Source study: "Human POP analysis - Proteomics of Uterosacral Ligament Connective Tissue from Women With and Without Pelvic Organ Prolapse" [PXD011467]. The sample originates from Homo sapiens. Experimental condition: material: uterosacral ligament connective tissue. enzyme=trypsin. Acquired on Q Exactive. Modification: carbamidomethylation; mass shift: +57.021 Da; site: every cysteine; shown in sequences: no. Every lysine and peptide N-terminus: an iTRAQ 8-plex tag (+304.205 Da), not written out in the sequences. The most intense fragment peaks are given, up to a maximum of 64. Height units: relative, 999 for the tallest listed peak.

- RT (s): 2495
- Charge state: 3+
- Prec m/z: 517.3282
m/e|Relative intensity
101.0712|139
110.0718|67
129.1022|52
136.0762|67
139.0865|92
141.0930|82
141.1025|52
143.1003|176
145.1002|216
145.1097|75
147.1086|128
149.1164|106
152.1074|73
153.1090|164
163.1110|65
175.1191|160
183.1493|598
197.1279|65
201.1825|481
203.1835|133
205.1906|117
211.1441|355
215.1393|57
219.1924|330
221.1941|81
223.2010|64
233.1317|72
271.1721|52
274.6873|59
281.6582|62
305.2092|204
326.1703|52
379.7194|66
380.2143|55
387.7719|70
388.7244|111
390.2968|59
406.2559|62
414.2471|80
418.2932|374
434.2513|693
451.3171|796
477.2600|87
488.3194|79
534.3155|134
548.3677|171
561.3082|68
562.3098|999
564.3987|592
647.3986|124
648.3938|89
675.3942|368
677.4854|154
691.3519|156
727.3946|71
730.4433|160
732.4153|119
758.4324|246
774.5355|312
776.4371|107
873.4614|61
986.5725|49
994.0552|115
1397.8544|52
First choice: EQLTPLIK - 99%
Modifications: only the fixed ones
Elemental formula: C57[13C]14H124N16[15N]2O19
Calculated mass: 1548.9701 Da
Intensity explained: 55%
Bonds covered: 7 of 7
Observed mass: 1548.963 Da
Order taken from the database: none
Peaks accounted for: 451.3171: y1, 564.3987: y2, 677.4854: y3, 774.5355: y4, 387.7719: y4++, 434.2513: b1, 562.3098: b2, 675.3942: b3, 776.4371: b4, 986.5725: b6, 758.4324: b4-H2O, 406.2559: a1, 534.3155: a2, 647.3986: a3, 183.1493: internal-PL-CO, 197.1279: internal-LT-H2O, 211.1441: internal-PL, 215.1393: internal-LT, 101.0712: Q immonium, 305.2092: whole tag